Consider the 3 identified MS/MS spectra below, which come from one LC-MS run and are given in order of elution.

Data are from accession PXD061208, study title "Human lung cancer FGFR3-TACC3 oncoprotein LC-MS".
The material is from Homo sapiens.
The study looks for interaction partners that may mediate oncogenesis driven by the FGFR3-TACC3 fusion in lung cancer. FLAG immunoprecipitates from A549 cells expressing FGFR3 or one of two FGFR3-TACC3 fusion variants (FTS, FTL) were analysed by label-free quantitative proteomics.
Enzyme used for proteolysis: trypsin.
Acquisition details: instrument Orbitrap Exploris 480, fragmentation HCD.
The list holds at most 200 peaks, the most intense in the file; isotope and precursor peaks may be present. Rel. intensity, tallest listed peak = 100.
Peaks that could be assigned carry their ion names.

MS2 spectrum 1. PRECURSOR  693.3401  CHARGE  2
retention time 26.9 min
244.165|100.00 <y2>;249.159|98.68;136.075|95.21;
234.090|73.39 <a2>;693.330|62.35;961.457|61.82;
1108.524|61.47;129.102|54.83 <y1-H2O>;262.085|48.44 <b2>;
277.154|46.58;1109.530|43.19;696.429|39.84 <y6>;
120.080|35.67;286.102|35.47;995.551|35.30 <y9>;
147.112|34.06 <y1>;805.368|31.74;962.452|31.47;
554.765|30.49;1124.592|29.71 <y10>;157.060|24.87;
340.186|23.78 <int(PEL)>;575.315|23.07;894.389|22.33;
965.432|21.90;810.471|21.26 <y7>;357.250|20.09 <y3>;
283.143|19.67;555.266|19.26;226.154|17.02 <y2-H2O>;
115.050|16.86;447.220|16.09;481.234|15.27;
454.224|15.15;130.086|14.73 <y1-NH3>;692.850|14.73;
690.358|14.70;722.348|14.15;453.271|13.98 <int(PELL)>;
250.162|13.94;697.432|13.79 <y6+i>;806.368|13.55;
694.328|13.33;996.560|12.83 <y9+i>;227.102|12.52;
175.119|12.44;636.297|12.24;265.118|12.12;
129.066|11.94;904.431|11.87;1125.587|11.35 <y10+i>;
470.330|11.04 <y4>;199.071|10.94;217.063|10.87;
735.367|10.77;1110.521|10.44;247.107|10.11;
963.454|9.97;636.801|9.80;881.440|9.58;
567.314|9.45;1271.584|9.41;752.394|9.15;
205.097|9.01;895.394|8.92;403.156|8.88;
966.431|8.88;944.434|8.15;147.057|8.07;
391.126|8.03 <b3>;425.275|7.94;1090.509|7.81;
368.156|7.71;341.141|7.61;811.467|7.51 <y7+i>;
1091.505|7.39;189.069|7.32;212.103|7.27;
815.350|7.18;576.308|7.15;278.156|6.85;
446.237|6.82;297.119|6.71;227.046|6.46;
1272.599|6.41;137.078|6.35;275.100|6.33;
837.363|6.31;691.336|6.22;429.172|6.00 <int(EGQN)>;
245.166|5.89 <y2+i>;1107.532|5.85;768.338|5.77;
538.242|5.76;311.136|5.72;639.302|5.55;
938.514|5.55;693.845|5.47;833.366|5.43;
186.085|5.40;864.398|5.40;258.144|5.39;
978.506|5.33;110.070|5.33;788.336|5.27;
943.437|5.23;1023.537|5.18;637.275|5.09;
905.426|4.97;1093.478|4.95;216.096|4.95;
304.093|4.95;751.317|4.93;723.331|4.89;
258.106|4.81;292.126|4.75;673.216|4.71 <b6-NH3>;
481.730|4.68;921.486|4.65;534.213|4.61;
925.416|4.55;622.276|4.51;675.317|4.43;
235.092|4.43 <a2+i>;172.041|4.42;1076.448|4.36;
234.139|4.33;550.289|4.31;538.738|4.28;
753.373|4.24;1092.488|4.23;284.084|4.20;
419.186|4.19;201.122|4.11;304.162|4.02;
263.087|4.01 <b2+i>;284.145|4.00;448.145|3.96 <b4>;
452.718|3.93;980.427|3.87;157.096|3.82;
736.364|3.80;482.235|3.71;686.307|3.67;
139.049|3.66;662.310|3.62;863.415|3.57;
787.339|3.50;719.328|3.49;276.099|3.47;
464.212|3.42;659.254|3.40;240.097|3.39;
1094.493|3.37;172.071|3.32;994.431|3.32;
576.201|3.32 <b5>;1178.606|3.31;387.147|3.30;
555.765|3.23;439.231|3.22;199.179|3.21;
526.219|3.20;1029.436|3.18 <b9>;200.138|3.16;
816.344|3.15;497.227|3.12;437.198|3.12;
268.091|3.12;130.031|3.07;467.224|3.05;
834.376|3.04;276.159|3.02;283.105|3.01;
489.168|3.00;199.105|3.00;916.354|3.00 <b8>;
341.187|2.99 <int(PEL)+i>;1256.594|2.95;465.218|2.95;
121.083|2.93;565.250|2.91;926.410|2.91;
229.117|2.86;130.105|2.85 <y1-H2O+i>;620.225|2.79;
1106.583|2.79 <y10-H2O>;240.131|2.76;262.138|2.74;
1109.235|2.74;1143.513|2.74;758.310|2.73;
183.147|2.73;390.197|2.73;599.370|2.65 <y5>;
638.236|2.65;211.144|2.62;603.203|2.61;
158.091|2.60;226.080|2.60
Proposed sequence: SC[+71.0371]EGQNPELLPK (confidence 90%)
Source protein: Anillin (ANLN, Q9NQW6); Organism: Homo sapiens; Precursor neutral mass: 1384.666 Da
Likely also present: IYFGVDDKGNEK [z=2] - b2 = 277.15 | y3 = 390.20 | y4 = 447.22 | y5 = 575.32 | y7 = 805.37 | y8 = 904.43 | y9 = 961.46 | y10 = 1108.52 | b10 = 1109.53 | y11 = 1271.58

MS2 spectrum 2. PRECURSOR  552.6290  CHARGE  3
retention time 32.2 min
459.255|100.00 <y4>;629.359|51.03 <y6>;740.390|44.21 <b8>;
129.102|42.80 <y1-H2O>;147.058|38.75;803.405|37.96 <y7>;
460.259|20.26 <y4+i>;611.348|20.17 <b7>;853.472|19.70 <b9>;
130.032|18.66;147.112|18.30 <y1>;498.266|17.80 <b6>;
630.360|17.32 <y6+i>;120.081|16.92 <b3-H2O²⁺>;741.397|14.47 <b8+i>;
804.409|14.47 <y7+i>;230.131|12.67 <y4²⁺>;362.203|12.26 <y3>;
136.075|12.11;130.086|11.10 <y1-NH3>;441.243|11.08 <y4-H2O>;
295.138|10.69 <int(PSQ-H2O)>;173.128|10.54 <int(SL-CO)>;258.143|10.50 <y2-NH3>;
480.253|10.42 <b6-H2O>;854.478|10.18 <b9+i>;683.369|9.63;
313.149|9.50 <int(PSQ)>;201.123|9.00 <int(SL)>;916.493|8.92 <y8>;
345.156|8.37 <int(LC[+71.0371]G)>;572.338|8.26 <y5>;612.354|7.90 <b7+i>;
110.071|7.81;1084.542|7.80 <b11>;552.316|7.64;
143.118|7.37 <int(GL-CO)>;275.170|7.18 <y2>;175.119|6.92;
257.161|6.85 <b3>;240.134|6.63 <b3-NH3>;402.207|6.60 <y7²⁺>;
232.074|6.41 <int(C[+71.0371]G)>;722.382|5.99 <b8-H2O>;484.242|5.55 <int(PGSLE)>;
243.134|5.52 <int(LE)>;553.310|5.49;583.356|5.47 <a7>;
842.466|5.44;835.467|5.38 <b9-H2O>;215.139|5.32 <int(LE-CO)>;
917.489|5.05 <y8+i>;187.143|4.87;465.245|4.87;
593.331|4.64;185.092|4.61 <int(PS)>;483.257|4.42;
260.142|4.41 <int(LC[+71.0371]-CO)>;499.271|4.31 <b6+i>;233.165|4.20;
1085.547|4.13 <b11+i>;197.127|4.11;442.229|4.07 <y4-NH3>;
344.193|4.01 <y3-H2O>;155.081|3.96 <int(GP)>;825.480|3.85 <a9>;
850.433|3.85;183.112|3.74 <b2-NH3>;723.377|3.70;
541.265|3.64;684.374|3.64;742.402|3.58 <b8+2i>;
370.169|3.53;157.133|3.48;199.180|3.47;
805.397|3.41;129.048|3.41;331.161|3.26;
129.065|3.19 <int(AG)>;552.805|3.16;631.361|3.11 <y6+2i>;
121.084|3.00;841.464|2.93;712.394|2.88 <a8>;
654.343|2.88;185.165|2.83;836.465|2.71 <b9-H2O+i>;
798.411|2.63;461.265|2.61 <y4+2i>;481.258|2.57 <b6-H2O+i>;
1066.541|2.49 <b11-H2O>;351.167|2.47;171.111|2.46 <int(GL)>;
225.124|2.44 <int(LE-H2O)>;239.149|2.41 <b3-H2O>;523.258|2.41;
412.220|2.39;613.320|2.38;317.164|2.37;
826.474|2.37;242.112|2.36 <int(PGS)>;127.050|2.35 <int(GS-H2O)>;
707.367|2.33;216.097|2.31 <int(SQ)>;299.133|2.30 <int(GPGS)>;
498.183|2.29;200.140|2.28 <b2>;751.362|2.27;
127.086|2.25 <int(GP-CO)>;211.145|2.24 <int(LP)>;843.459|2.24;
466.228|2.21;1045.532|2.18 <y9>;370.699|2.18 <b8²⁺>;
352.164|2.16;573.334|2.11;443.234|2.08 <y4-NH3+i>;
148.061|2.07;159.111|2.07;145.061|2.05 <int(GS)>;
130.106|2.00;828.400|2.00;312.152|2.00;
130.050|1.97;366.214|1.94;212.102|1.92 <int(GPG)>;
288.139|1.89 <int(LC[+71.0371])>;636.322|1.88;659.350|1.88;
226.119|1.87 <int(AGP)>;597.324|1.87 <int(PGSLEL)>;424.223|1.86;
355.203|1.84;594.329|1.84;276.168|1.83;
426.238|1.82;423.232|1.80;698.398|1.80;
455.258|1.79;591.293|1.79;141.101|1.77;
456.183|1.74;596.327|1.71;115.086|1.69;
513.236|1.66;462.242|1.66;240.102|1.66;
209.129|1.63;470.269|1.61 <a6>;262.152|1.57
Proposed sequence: KAGPGSLELC[+71.0371]GLPSQK (confidence 90%)
Source protein: Ribosomal RNA processing protein 1 homolog B (RRP1B, Q14684); Organism: Homo sapiens; Precursor neutral mass: 1654.865 Da

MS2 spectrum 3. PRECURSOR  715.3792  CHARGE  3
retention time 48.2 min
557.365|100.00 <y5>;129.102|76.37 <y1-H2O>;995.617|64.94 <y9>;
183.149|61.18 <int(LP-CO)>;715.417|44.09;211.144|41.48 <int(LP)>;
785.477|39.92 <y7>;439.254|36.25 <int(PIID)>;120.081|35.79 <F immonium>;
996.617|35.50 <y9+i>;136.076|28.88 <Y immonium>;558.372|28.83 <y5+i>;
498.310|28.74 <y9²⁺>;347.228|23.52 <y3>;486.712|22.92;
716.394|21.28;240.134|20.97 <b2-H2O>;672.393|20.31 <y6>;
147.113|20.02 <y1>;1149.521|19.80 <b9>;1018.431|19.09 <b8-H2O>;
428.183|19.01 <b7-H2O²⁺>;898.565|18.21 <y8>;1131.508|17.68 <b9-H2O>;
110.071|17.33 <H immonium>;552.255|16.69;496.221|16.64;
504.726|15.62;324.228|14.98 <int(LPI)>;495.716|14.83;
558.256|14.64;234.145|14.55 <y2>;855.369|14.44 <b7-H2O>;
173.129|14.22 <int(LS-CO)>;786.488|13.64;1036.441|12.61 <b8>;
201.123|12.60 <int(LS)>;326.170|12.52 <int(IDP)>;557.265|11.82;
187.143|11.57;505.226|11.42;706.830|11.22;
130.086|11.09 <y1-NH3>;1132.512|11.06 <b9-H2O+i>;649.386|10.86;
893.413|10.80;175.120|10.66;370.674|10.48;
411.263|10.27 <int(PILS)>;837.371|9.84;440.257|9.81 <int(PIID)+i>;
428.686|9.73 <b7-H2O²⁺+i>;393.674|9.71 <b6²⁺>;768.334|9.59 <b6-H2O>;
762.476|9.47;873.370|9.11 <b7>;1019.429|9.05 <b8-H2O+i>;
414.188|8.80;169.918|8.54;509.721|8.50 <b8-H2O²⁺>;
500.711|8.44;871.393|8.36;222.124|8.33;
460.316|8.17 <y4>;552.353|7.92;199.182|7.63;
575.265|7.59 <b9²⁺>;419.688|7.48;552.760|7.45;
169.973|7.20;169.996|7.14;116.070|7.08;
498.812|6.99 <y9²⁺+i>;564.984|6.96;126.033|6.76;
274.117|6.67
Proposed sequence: EKEDFHSYLPIIDPILSK (confidence 99%)
Source protein: Abnormal spindle-like microcephaly-associated protein (ASPM, Q8IZT6); Organism: Homo sapiens; Precursor neutral mass: 2143.116 Da